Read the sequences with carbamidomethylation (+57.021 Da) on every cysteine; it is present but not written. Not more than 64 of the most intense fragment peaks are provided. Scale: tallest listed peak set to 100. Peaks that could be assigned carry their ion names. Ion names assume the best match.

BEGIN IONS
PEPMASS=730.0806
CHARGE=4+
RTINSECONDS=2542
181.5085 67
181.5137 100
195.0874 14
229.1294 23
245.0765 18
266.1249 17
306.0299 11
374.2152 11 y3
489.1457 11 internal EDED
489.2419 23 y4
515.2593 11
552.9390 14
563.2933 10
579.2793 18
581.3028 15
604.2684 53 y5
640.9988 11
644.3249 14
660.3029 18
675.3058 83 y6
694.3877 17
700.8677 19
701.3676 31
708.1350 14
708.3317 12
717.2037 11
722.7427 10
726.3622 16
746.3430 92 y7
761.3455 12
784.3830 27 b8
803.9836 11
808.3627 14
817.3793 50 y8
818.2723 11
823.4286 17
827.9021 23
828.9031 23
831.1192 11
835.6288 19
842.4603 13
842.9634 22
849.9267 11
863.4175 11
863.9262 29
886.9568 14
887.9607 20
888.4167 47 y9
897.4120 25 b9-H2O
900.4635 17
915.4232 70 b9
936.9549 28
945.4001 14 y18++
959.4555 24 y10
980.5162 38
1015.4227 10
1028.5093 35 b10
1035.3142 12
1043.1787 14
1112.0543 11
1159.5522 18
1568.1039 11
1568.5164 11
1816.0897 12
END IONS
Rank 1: APLAQESSMIEDEDVDDLAAAAADDAQR
Confidence: high, 90%
Modified residues: none | Precursor error: +0.1 ppm | Cleavages seen: 11 of 27 | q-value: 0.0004 | Protein's organism: Chlamydomonas reinhardtii | Neutral mass: 2916.293 Da

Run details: Derived from Chlamydomonas reinhardtii. Recorded for this sample: strain: CC-4422 (dhc1b-3, mt+); genotype: dhc1b-3 temperature-sensitive dynein-2 heavy chain mutant; material: cilia; treatment: 34 °C for 10 hours, in situ DSSO cross-linking; medium: Tris-acetate-phosphate (TAP); extract: DSSO cross-linked peptides, size exclusion chromatography fraction; fraction: SEC A4. The digest was prepared with trypsin. Spectra were acquired on Orbitrap Eclipse.